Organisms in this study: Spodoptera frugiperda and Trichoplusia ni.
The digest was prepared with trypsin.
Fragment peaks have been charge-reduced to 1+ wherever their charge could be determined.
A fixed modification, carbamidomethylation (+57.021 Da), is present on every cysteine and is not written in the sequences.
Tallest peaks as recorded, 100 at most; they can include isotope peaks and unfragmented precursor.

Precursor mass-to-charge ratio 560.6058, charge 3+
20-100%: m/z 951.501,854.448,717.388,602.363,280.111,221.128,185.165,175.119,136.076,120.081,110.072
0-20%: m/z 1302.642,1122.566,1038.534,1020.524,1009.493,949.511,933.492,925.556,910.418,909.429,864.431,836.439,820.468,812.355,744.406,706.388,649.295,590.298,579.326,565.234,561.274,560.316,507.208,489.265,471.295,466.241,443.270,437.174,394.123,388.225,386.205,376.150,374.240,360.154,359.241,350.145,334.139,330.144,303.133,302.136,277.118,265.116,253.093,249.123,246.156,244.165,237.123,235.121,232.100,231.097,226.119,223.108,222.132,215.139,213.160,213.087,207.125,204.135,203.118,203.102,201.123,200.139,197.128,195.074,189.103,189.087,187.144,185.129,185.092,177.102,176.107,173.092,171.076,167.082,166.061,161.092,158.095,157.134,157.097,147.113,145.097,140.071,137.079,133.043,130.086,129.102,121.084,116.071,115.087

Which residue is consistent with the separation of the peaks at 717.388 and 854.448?
They sit 137.060 apart, and that matches histidine (H) (residue mass 137.059).

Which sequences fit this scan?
{"TFETYSPHDGSVIAR": 0.99}

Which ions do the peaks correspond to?
110.072: immonium H
120.081: immonium F
121.084: immonium F M+1
136.076: immonium Y
137.079: immonium Y M+1
157.097: internal SP-CO
157.134: internal IA-CO
158.095: y1-NH3
167.082: internal SP-H2O
175.119: y1
185.092: internal SP
185.129: internal IA
185.165: internal VI-CO
203.102: internal ET-CO
207.125: internal PH-CO
213.087: internal ET-H2O
213.160: internal VI
221.128: a2
222.132: a2 M+1
231.097: internal ET
232.100: internal ET M+1
235.121: internal PH
237.123: internal TY-CO
246.156: y2
249.123: b2
253.093: internal HD
265.116: internal TY
277.118: internal FE
350.145: internal PHD
359.241: y3
360.154: b3-H2O
602.363: y6
717.388: y7
836.439: y8-H2O
854.448: y8
933.492: y9-H2O
951.501: y9
1020.524: y10-H2O
1038.534: y10
1302.642: y12

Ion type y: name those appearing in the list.
y1, y2, y3, y6, y7, y8, y9, y10 and y12.

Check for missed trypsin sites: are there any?
No.

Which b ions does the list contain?
b2.